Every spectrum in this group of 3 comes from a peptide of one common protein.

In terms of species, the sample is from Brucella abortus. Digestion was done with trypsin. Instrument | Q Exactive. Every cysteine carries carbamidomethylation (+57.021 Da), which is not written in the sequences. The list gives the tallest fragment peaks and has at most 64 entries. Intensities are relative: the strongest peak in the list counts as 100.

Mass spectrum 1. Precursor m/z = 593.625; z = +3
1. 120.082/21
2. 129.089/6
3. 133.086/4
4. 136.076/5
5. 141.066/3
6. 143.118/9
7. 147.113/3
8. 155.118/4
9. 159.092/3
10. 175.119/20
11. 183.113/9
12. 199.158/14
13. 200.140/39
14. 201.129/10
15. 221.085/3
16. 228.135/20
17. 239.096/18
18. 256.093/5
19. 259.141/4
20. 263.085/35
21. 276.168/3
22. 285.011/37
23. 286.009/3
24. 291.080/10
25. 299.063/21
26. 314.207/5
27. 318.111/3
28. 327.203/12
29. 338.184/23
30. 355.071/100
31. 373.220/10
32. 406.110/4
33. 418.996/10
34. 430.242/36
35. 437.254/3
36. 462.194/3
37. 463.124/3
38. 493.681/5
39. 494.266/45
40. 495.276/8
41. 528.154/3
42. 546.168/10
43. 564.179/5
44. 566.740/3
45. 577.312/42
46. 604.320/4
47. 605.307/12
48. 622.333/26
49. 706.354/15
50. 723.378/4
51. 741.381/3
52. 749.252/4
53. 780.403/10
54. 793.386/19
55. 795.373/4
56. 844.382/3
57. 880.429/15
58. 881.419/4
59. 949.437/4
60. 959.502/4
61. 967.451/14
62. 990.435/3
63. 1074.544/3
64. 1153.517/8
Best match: NLVGIEDASSSEFGPTR
How sure: 0.99
Peaks accounted for:
1. 120.082/21 "imm F"
2. 129.089/6 "?"
3. 133.086/4 "?"
4. 136.076/5 "?"
5. 141.066/3 "?"
6. 143.118/9 "?"
7. 147.113/3 "?"
8. 155.118/4 "?"
9. 159.092/3 "?"
10. 175.119/20 "y1"
11. 183.113/9 "?"
12. 199.158/14 "?"
13. 200.140/39 "a2"
14. 201.129/10 "?"
15. 221.085/3 "?"
16. 228.135/20 "b2"
17. 239.096/18 "?"
18. 256.093/5 "?"
19. 259.141/4 "y2-NH3"
20. 263.085/35 "?"
21. 276.168/3 "y2"
22. 285.011/37 "?"
23. 286.009/3 "?"
24. 291.080/10 "?"
25. 299.063/21 "?"
26. 314.207/5 "?"
27. 318.111/3 "?"
28. 327.203/12 "b3"
29. 338.184/23 "?"
30. 355.071/100 "?"
31. 373.220/10 "y3"
32. 406.110/4 "?"
33. 418.996/10 "?"
34. 430.242/36 "y4"
35. 437.254/3 "?"
36. 462.194/3 "?"
37. 463.124/3 "?"
38. 493.681/5 "?"
39. 494.266/45 "?"
40. 495.276/8 "?"
41. 528.154/3 "?"
42. 546.168/10 "?"
43. 564.179/5 "?"
44. 566.740/3 "?"
45. 577.312/42 "y5"
46. 604.320/4 "?"
47. 605.307/12 "?"
48. 622.333/26 "?"
49. 706.354/15 "y6"
50. 723.378/4 "?"
51. 741.381/3 "b7"
52. 749.252/4 "?"
53. 780.403/10 "?"
54. 793.386/19 "y7"
55. 795.373/4 "?"
56. 844.382/3 "?"
57. 880.429/15 "?"
58. 881.419/4 "?"
59. 949.437/4 "y9-H2O"
60. 959.502/4 "?"
61. 967.451/14 "y9"
62. 990.435/3 "?"
63. 1074.544/3 "?"
64. 1153.517/8 "y11"

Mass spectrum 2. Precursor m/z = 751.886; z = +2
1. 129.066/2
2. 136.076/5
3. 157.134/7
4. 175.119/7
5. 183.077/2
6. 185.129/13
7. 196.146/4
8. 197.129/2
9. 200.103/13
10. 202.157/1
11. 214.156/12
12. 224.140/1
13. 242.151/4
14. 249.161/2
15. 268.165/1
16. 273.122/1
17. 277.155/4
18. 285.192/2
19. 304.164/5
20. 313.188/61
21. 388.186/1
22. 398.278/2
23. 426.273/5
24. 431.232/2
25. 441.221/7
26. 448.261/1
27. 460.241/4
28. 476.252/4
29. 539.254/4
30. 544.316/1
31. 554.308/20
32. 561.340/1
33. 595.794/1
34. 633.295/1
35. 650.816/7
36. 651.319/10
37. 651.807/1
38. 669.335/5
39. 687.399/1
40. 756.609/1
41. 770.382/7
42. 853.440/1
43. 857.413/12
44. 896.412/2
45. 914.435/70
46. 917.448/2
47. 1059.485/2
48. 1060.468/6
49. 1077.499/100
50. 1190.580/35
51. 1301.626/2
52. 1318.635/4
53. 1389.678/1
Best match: IAQIYGSTDIHER
How sure: 0.99
Peaks accounted for:
1. 129.066/2 "?"
2. 136.076/5 "imm Y"
3. 157.134/7 "a2"
4. 175.119/7 "y1"
5. 183.077/2 "?"
6. 185.129/13 "b2"
7. 196.146/4 "?"
8. 197.129/2 "?"
9. 200.103/13 "AQ internal"
10. 202.157/1 "?"
11. 214.156/12 "QI-CO internal"
12. 224.140/1 "?"
13. 242.151/4 "QI internal"
14. 249.161/2 "IY-CO internal"
15. 268.165/1 "?"
16. 273.122/1 "?"
17. 277.155/4 "IY internal"
18. 285.192/2 "a3"
19. 304.164/5 "y2"
20. 313.188/61 "b3"
21. 388.186/1 "?"
22. 398.278/2 "a4"
23. 426.273/5 "b4"
24. 431.232/2 "?"
25. 441.221/7 "y3"
26. 448.261/1 "?"
27. 460.241/4 "?"
28. 476.252/4 "AQIY internal"
29. 539.254/4 "y9++"
30. 544.316/1 "?"
31. 554.308/20 "y4"
32. 561.340/1 "?"
33. 595.794/1 "y10++"
34. 633.295/1 "?"
35. 650.816/7 "y11-H2O++"
36. 651.319/10 "y5-H2O"
37. 651.807/1 "?"
38. 669.335/5 "y5"
39. 687.399/1 "?"
40. 756.609/1 "?"
41. 770.382/7 "y6"
42. 853.440/1 "?"
43. 857.413/12 "y7"
44. 896.412/2 "?"
45. 914.435/70 "y8"
46. 917.448/2 "?"
47. 1059.485/2 "y9-H2O"
48. 1060.468/6 "y9-NH3"
49. 1077.499/100 "y9"
50. 1190.580/35 "y10"
51. 1301.626/2 "y11-NH3"
52. 1318.635/4 "y11"
53. 1389.678/1 "y12"

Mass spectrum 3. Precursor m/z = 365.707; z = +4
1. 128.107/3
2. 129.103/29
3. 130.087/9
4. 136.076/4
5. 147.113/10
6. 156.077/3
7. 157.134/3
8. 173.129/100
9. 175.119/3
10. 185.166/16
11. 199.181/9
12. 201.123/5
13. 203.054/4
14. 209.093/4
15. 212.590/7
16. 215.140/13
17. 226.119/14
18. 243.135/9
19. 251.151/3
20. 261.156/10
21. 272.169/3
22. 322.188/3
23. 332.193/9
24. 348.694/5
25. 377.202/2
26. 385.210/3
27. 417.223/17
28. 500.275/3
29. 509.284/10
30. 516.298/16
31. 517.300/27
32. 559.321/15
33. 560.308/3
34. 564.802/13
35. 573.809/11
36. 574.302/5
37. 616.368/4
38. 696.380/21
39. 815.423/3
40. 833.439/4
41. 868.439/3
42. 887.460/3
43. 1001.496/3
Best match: SLIEALHHGGLANK
How sure: 0.99
Peaks accounted for:
1. 128.107/3 "?"
2. 129.103/29 "y1-H2O"
3. 130.087/9 "y1-NH3"
4. 136.076/4 "?"
5. 147.113/10 "y1"
6. 156.077/3 "?"
7. 157.134/3 "?"
8. 173.129/100 "a2"
9. 175.119/3 "?"
10. 185.166/16 "?"
11. 199.181/9 "?"
12. 201.123/5 "b2"
13. 203.054/4 "?"
14. 209.093/4 "?"
15. 212.590/7 "?"
16. 215.140/13 "IE-CO internal"
17. 226.119/14 "?"
18. 243.135/9 "IE internal"
19. 251.151/3 "LH internal"
20. 261.156/10 "y2"
21. 272.169/3 "?"
22. 322.188/3 "ALH internal"
23. 332.193/9 "y3"
24. 348.694/5 "y7++"
25. 377.202/2 "?"
26. 385.210/3 "?"
27. 417.223/17 "y8++"
28. 500.275/3 "?"
29. 509.284/10 "y10++"
30. 516.298/16 "?"
31. 517.300/27 "?"
32. 559.321/15 "y6"
33. 560.308/3 "?"
34. 564.802/13 "?"
35. 573.809/11 "y11++"
36. 574.302/5 "?"
37. 616.368/4 "?"
38. 696.380/21 "y7"
39. 815.423/3 "?"
40. 833.439/4 "y8"
41. 868.439/3 "?"
42. 887.460/3 "?"
43. 1001.496/3 "?"

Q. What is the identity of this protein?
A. CTP synthase (pyrG, Q57D05).

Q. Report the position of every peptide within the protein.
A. SLIEALHHGGLANK (307-320), NLVGIEDASSSEFGPTR (393-409), IAQIYGSTDIHER (453-465).

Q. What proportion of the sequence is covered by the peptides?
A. Residues covered: 44; residues in the protein: 542; coverage: 8%.